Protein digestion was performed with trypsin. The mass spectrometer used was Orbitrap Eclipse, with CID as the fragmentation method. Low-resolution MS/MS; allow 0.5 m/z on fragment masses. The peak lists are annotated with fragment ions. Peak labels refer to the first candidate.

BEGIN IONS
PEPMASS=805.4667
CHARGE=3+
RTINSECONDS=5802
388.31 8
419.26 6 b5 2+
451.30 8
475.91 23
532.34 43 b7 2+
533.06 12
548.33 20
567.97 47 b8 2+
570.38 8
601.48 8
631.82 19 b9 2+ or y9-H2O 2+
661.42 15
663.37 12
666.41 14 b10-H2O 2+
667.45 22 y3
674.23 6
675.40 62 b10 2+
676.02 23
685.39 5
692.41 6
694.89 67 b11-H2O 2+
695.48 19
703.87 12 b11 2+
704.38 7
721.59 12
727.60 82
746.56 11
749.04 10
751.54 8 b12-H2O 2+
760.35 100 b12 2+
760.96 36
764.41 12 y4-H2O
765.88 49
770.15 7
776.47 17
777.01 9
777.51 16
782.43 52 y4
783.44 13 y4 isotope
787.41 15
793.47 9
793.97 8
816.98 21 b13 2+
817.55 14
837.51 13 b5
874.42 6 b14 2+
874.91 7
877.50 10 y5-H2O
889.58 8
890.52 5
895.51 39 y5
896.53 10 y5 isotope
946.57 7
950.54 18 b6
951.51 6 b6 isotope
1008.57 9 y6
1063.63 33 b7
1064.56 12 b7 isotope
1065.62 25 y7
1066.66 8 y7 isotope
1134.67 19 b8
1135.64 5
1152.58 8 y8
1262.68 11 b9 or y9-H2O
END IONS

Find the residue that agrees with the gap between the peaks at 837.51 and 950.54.
Spacing 113.03 -> leucine or isoleucine (L/I), residue mass 113.08.

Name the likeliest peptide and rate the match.
(tmtpro)-AQLGYLIAQSGILDK(tmtpro)DT
Probability: 99%

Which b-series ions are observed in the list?
b5, b6, b7, b8, b10, b11, b12, b13 and b14.